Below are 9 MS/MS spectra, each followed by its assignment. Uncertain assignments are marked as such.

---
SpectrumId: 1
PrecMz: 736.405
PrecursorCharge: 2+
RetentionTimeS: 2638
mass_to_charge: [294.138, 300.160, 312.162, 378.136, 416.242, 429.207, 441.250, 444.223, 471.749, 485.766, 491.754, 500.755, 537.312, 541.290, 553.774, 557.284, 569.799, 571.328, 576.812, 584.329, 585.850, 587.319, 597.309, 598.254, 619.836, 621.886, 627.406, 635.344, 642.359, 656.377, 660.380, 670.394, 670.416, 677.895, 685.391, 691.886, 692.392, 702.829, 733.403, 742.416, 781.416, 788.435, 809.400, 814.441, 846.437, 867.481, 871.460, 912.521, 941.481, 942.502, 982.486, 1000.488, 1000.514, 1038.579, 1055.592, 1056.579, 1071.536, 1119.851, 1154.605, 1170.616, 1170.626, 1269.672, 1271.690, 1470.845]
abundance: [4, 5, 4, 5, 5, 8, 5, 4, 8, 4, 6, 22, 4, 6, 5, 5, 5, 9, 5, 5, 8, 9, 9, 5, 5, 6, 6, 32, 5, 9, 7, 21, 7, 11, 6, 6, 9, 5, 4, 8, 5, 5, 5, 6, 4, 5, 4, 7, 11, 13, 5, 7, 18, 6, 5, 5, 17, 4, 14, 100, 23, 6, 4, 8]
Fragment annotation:
- 300.160: b3
- 429.207: b4
- 670.394: b6
- 814.441: b8
- 942.502: b9
- 471.749: b9^2
- 1055.592: b10
- 1170.616: b11
- 1269.672: b12
- 635.344: b12^2
- 691.886: b13^2
- 642.359: y12-H2O^2
- 576.812: b11-H2O^2
- 692.392: b13^2+i
Potential peptides:
* VAEEKLGSQLDVLA [secure]
Modifications: none

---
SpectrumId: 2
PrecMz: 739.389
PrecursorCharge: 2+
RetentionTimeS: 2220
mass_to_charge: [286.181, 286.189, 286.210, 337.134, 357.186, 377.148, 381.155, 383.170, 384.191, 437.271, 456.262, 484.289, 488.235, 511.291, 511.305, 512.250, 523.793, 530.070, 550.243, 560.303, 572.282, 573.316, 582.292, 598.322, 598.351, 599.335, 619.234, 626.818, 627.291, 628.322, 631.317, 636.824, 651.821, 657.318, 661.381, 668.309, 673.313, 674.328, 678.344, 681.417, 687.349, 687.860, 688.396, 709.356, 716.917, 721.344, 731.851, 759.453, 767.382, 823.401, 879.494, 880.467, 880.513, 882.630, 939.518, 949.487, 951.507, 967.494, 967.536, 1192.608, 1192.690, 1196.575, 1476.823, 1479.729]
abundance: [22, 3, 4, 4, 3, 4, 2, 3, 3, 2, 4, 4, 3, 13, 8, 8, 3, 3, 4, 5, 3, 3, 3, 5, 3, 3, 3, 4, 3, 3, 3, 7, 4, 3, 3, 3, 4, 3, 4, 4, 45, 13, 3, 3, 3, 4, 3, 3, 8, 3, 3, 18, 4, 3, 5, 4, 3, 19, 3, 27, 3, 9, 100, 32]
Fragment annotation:
- 286.181: y3
- 511.291: y5
- 598.322: y6
- 879.494: y9
- 512.250: b5
- 767.382: b8
- 384.191: b8^2
- 880.467: b9
- 967.494: b10
- 1192.608: b12
- 381.155: b4-H2O
- 949.487: b10-H2O
- 636.824: b13-NH3^2
Potential peptides:
* HSSSISPALSPQPLG [probable]
Modifications: none

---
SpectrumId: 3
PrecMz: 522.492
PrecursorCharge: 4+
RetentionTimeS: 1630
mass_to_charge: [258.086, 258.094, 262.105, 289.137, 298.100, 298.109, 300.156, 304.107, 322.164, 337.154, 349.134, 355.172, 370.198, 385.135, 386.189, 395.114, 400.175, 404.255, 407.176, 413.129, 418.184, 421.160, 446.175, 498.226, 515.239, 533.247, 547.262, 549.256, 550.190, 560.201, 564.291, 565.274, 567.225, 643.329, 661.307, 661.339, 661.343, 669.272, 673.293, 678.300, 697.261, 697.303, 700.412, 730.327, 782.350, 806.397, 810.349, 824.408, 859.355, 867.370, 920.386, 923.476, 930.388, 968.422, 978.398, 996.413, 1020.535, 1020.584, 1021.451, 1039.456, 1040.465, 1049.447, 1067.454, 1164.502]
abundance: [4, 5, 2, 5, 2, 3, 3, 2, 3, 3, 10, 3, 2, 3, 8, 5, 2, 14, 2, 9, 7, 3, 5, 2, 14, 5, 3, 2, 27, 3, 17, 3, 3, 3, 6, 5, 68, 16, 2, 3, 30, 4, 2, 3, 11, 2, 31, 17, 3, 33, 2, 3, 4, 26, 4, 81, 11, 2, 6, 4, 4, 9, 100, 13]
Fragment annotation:
- 404.255: y3
- 564.291: y4
- 661.339: y5
- 824.408: y6
- 923.476: y7
- 1020.535: y8
- 298.100: b2
- 413.129: b3
- 550.190: b4
- 697.261: b5
- 349.134: b5^2
- 810.349: b6
- 867.370: b7
- 996.413: b8
- 1067.454: b9
- 1164.502: b10
- 547.262: y4-NH3
- 643.329: y5-H2O
- 322.164: y5-H2O^2
- 806.397: y6-H2O
- 395.114: b3-H2O
- 978.398: b8-H2O
- 1049.447: b9-H2O
- 385.135: a3
- 782.350: a6
- 968.422: a8
- 1039.456: a9
- 258.094: int. PC[Carbamidomethyl]
- 289.137: int. C[Carbamidomethyl]K
- 386.189: int. PC[Carbamidomethyl]K
- 418.184: int. C[Carbamidomethyl]KE
- 421.160: int. YPC[Carbamidomethyl]
- 515.239: int. PC[Carbamidomethyl]KE
- 549.256: int. YPC[Carbamidomethyl]K
- 560.201: int. C[Carbamidomethyl]DHF
- 1040.465: a9+i
Potential peptides:
* HC[Carbamidomethyl]DHFLGEAPVYPC[Carbamidomethyl]KEK [secure]
Modifications: carbamidomethylation on C2 and carbamidomethylation on C14

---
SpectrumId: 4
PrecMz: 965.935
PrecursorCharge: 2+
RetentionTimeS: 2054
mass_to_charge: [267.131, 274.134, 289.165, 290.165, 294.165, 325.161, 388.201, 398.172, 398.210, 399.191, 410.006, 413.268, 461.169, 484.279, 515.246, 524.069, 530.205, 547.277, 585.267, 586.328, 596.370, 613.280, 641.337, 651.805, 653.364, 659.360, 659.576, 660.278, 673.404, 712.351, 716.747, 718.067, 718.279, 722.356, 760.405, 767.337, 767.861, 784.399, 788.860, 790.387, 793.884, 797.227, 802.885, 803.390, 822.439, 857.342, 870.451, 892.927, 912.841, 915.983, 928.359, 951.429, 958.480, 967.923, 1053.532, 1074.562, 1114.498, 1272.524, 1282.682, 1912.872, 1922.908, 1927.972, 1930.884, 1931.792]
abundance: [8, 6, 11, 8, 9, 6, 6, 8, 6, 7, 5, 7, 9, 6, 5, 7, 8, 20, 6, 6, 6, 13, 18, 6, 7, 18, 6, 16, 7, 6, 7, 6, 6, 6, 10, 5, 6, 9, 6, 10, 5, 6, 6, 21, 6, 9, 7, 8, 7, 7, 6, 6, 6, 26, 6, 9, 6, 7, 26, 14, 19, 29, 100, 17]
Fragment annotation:
- 289.165: y2
- 659.360: y5
- 760.405: y6
- 1074.562: y8
- 767.337: y13^2
- 802.885: y14^2
- 398.172: b3
- 613.280: b6
- 857.342: b8
- 1272.524: b11
- 641.337: y5-H2O
- 793.884: y14-H2O^2
- 1930.884: precursor
Potential peptides:
* YYASGAEDQWTLQENR [favoured]

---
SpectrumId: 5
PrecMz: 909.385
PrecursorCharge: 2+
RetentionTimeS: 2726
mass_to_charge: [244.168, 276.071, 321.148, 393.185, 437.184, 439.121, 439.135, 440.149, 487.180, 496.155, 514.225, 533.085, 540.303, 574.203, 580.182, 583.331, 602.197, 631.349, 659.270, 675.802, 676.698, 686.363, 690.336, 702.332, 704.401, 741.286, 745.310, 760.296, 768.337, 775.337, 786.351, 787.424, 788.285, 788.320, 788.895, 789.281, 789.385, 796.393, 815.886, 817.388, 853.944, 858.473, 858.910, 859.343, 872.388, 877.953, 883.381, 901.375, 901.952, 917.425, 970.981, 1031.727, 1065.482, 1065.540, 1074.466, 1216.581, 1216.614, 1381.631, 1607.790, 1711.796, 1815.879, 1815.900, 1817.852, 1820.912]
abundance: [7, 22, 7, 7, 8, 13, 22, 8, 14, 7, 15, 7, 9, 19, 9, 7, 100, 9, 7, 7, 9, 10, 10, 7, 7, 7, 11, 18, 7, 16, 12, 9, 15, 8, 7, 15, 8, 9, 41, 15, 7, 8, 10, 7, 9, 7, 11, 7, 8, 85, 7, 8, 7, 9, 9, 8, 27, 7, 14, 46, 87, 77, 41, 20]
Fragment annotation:
- 244.168: y2
- 917.425: y8
- 1216.581: y10
- 690.336: y11^2
- 276.071: b2
- 439.135: b3
- 602.197: b4
- 788.285: b5
- 901.375: b6
- 393.185: y7-NH3^2
- 574.203: a4
Potential peptides:
* DC[Carbamidomethyl]YYWLN[Deamidated]GNC[Carbamidomethyl]LNPK [outside chance]
* DC[Carbamidomethyl]YYWLNGNC[Carbamidomethyl]LN[Deamidated]PK [outside chance]
* DC[Carbamidomethyl]YYWLNGN[Deamidated]C[Carbamidomethyl]LNPK [outside chance]

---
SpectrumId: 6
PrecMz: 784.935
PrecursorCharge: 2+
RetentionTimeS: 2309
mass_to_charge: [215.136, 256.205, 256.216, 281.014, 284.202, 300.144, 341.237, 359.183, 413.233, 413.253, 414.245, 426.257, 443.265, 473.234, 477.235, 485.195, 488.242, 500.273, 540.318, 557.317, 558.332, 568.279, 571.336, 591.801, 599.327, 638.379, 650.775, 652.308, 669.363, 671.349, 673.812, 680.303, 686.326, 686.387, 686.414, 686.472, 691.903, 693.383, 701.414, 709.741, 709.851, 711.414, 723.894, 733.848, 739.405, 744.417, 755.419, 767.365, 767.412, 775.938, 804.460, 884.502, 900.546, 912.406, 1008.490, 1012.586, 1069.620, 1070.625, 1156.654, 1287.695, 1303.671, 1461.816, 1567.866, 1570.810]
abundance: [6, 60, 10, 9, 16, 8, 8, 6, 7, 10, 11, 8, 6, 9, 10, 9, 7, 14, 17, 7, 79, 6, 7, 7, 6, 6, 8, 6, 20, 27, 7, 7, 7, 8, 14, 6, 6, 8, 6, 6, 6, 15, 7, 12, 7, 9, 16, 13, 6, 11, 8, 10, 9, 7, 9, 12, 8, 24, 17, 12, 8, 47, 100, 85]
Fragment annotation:
- 558.332: y6
- 686.387: y7
- 1012.586: y11
- 1069.620: y12
- 1156.654: y13
- 284.202: b2
- 413.233: b3
- 500.273: b4
- 671.349: b7
- 443.265: y5-H2O
- 540.318: y6-H2O
- 669.363: y7-NH3
- 256.205: a2
- 775.938: precursor-H2O^2
Potential peptides:
* [Carbamidomethyl]-LLESGGGLVQPGGSLK [uncertain]

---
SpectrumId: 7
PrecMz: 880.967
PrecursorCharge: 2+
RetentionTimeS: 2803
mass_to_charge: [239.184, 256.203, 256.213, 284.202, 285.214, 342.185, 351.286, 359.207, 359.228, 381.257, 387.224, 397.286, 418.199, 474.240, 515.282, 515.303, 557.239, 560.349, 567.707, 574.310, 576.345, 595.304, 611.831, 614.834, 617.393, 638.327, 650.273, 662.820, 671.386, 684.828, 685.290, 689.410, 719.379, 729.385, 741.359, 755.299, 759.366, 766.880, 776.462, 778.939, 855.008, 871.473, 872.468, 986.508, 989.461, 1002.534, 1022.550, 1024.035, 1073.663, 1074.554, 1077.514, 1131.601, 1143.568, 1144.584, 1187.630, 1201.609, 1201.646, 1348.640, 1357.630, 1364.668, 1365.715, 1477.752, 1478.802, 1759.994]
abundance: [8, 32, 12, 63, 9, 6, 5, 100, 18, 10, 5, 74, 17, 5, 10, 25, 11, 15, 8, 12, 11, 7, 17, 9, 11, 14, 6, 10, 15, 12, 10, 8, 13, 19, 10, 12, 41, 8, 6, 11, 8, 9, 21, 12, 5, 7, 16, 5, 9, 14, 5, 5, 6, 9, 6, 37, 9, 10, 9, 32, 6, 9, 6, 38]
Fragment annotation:
- 359.207: y3
- 515.303: y5
- 759.366: y7
- 986.508: y9
- 1144.584: y11
- 1201.609: y12
- 1364.668: y13
- 1477.752: y14
- 284.202: b2
- 397.286: b3
- 560.349: b4
- 1131.601: b10
- 342.185: y3-NH3
- 741.359: y7-H2O
- 871.473: b8-H2O
- 872.468: b8-NH3
- 256.203: a2
Potential peptides:
* [Carbamidomethyl]-LLIYGASNLEDGVPSR [favoured]

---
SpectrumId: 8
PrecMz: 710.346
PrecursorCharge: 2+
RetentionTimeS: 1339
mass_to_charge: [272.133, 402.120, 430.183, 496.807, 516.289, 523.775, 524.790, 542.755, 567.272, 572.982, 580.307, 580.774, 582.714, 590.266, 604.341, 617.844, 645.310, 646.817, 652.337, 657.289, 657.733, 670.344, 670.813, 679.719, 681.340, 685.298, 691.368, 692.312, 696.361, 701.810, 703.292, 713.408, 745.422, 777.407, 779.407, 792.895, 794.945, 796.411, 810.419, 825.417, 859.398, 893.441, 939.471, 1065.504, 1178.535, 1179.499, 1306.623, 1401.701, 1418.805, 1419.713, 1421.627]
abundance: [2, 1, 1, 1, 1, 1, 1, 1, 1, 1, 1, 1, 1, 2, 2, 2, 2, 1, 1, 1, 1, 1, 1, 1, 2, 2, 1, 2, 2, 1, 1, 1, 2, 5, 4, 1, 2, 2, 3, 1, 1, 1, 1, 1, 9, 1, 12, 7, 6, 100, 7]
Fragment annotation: nothing assigned
Potential peptides: no reliable match

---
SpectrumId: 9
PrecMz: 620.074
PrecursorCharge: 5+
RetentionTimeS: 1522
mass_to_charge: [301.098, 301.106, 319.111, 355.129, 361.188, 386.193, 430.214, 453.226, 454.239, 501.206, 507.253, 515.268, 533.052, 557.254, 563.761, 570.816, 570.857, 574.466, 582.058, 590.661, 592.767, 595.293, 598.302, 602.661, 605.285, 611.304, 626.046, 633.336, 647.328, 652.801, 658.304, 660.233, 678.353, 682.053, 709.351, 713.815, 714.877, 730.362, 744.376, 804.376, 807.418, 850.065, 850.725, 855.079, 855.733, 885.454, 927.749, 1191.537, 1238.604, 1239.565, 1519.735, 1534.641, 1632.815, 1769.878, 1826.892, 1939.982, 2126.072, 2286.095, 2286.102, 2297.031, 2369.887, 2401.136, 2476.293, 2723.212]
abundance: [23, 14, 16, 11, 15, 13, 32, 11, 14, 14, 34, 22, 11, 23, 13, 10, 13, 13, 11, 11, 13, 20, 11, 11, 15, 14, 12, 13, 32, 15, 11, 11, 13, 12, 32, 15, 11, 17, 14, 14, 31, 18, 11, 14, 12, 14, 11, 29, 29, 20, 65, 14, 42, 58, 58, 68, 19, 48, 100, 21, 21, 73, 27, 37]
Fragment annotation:
- 430.214: y10^2
- 515.268: y12^2
- 595.293: y13^2
- 652.801: y14^2
- 1519.735: y16
- 507.253: y16^3
- 1632.815: y17
- 1769.878: y18
- 1826.892: y19
- 1939.982: y20
- 647.328: y20^3
- 2126.072: y22
- 709.351: y22^3
- 2286.095: y23
- 855.079: y25^3
- 2723.212: y26
- 1191.537: y24-H2O^2
Potential peptides:
* GGGGSGC[Carbamidomethyl]YNC[Carbamidomethyl]GELGHISKDC[Carbamidomethyl]GIGGGGGGGERR selected as M+1 [favoured]
* GGGGSGC[Carbamidomethyl]YN[Deamidated]C[Carbamidomethyl]GELGHISKDC[Carbamidomethyl]GIGGGGGGGERR [outside chance]

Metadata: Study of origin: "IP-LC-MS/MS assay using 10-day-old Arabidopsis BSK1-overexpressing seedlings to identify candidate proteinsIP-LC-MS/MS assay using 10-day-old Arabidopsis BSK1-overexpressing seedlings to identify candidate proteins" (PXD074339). Source organism: Arabidopsis thaliana. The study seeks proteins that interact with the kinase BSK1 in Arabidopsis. Protease for the digest: trypsin. Instrument: timsTOF Pro; fragmentation: CID.